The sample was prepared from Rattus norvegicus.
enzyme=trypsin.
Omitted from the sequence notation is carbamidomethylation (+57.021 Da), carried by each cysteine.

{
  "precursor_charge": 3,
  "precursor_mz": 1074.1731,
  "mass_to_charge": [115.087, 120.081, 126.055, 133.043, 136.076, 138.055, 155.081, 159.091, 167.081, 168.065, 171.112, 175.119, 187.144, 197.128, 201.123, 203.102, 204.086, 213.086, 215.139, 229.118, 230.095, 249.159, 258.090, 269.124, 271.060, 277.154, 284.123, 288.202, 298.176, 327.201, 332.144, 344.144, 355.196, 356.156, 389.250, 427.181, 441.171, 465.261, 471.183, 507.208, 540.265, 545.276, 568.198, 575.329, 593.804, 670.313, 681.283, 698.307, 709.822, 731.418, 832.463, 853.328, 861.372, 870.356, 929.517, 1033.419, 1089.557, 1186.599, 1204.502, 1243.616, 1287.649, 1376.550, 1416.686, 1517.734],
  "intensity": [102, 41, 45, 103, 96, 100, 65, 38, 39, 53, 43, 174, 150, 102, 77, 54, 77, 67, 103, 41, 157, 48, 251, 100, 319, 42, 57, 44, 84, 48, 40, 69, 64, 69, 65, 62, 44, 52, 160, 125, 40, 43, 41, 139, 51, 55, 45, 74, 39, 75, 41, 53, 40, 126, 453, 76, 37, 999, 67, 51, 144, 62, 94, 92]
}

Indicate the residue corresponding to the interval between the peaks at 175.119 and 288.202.
The gap is 113.083, which matches leucine or isoleucine (L/I), residue mass 113.084.

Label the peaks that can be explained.
175.119 -> y1 +R, 288.202 -> y2 +I, 389.250 -> y3 +T, 575.329 -> y4 +W, 731.418 -> y6 +GV, 832.463 -> y7 +T, 929.517 -> y8 +P, 465.261 -> y8^2, 1089.557 -> y9 +C, 545.276 -> y9^2, 1186.599 -> y10 +P, 593.804 -> y10^2, 1287.649 -> y11 +T, 1416.686 -> y12 +E, 1517.734 -> y13 +T, 441.171 -> b5, 870.356 -> b10, 1033.419 -> b11 +Y, 1376.550 -> b14 +LDD, 853.328 -> b10-NH3, 155.081 -> internal PG, 171.112 -> internal GI, 187.144 -> internal IT-CO, 197.128 -> internal IT-H2O, 201.123 -> internal LD-CO, 213.086 -> internal DP, 215.139 -> internal IT, 229.118 -> internal LD, 230.095 -> internal PC-CO, 249.159 -> internal IY-CO, 258.090 -> internal PC, 269.124 -> internal PGN, 277.154 -> internal IY, 332.144 -> internal TET, 344.144 -> internal LDD, 355.196 -> internal PTGV, 356.156 -> internal PGNS, 471.183 -> internal PGNSD, 507.208 -> internal YLDD, 133.043 -> imm C(cam), 136.076 -> imm Y, 159.091 -> imm W

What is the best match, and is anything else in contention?
1) GDPGNSDGGIYLDDITLTETPCPTGVWTIR | 0.99

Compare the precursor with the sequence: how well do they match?
The m/z calculates to 1074.1750, so the error is -1.7 ppm.